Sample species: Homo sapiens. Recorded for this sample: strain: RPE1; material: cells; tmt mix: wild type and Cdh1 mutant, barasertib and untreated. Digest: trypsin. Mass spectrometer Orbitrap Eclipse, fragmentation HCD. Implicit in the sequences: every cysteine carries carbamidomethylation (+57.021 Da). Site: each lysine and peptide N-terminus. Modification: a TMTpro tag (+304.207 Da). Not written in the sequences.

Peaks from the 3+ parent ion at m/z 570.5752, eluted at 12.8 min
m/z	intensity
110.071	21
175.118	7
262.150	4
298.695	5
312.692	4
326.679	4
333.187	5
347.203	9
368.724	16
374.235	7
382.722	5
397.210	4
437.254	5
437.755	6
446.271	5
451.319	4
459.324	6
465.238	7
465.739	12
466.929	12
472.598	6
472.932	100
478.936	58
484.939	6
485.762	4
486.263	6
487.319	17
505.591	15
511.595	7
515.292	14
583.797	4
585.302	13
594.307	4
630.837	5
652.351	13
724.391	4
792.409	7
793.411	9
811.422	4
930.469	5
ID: S(+79.97)LHS(+79.97)AHS(+79.97)LASR
Est. probability: 0.99
Modified residues: phosphorylation on S1, phosphorylation on S4 and phosphorylation on S7
Theoretical neutral mass: 1708.7061 Da
Explained intensity: 21%
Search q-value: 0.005
Source protein: Protein transport protein Sec16A (SEC16A, O15027)
Protein positions: 1356-1366
Organism: Homo sapiens
Residues the ladder does not order: S1-S7
Interpreted peaks:
110.071	21	H immonium
175.118	7	y1
262.150	4	y2
298.695	5	?
312.692	4	b3-98(2+)
326.679	4	y6-98(2+)
333.187	5	y3
347.203	9	?
368.724	16	?
374.235	7	?
382.722	5	?
397.210	4	?
437.254	5	?
437.755	6	?
446.271	5	y4
451.319	4	?
459.324	6	?
465.238	7	?
465.739	12	?
466.929	12	?
472.598	6	?
472.932	100	?
478.936	58	?
484.939	6	?
485.762	4	?
486.263	6	?
487.319	17	b2-98
505.591	15	?
511.595	7	?
515.292	14	y5-98
583.797	4	?
585.302	13	?
594.307	4	?
630.837	5	?
652.351	13	y6-98
724.391	4	?
792.409	7	?
793.411	9	?
811.422	4	?
930.469	5	?